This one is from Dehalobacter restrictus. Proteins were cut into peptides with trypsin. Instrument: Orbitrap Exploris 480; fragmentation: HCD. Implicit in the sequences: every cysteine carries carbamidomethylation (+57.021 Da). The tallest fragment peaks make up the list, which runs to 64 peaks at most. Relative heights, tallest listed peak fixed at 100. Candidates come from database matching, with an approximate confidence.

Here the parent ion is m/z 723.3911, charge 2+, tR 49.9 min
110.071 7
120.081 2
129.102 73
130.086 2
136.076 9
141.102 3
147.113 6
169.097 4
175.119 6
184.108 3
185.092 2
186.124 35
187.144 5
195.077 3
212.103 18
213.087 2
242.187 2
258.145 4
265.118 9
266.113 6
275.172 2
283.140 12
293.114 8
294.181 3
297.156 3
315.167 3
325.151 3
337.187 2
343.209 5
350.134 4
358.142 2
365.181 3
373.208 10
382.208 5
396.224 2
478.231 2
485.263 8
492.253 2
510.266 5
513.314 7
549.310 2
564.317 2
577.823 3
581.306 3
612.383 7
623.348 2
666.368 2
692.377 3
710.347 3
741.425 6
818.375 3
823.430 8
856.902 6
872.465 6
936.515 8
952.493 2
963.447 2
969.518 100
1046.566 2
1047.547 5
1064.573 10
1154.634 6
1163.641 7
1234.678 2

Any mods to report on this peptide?
Nope.

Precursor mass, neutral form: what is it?
A neutral mass of 1444.768 Da follows from (m/z − 1.00728) × 2.

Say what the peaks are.
147.113 [y1+ +K]; 373.208 [y3+ +PE]; 581.306 [y5+ +AH]; 710.347 [y6+ +E]; 823.430 [y7+ +I]; 1064.573 [y9+ +QI]; 1163.641 [y10+ +V]; 1234.678 [y11+ +A]; 666.368 [y12++ +P]; 212.103 [b2+ +NP]; 283.140 [b3+ +A]; 382.208 [b4+ +V]; 510.266 [b5+ +Q]; 623.348 [b6+ +I]; 936.515 [b9+ +IEA]; 129.102 [y1-H2O+]; 130.086 [y1-NH3+]; 258.145 [y2-H2O+]; 1046.566 [y9-H2O+]; 1047.547 [y9-NH3+]; 195.077 [b2-NH3+]; 266.113 [b3-NH3+]; 365.181 [b4-NH3+]; 492.253 [b5-H2O+]; 184.108 [a2+]; 396.224 [int. PAVQ]; 110.071 [imm H]

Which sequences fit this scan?
1) NPAVQIIEAHPEK (99%)
Probably mixed in: YEGKPMEVGPLAR/2 at m/z 723.88, with 175.119 [y1+]; 293.114 [b2+]; 350.134 [b3+]; 478.231 [b4+]; 513.314 [y5+]; 612.383 [y6+]; 741.425 [y7+]; 872.465 [y8+]; 969.518 [y9+]; 1154.634 [y11+]